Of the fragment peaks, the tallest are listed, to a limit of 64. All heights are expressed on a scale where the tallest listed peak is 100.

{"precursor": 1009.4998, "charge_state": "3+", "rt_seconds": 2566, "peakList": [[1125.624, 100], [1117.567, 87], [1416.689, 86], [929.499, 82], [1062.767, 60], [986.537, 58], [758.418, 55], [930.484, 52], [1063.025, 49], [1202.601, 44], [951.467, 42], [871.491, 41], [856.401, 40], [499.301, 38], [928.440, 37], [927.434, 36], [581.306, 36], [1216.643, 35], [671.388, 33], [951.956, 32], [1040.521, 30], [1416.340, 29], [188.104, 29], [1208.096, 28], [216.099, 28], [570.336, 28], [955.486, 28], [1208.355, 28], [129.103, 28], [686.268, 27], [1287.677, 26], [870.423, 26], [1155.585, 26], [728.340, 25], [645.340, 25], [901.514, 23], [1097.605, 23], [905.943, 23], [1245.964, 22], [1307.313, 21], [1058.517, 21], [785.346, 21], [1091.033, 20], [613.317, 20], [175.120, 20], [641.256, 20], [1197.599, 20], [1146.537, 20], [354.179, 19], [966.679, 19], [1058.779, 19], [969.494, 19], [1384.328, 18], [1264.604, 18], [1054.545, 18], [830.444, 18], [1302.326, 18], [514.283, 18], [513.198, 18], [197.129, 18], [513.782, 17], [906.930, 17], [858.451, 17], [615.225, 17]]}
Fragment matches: b11+ (1125.62); y11+ (1117.57); y14+ (1416.69); b9+ (929.50); y10+ (986.54); y8+ (758.42); y19++ (951.47); y9+ (871.49); y5+ (499.30); y12+ (1216.64); y7+ (671.39); y21-H2O++ (1040.52); y6+ (570.34); b19++ (955.49); y13+ (1287.68); b17++ (870.42); int PFGFVP (645.34); b18++ (905.94); y1+ (175.12); y10-NH3+ (969.49); b25++ (1264.60); b8+ (830.44); b10++ 13C (514.28); int VP (197.13); b10++ (513.78); int PDGSEE (615.23)
Assignment: APGRPFGFVPVPDGSEEAVMDLSTAGPLGR
Match confidence: 90%
Chemical formula: C134H208N36O42S | Share of listed intensity explained: 49% | Cleavages seen: 15 of 29 | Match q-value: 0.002

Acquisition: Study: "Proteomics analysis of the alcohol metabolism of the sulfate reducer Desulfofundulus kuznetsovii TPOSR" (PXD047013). The specimen is from Desulfofundulus sp. TPOSR. Recorded for this sample: strain: TPOSR (DSM 110707); genome: GCF_011393055.1; material: cells; treatment: lactate (20 mM) as electron donor; time: mid-exponential phase. Digest: trypsin. Fragmentation: HCD; instrument: Orbitrap Exploris 480.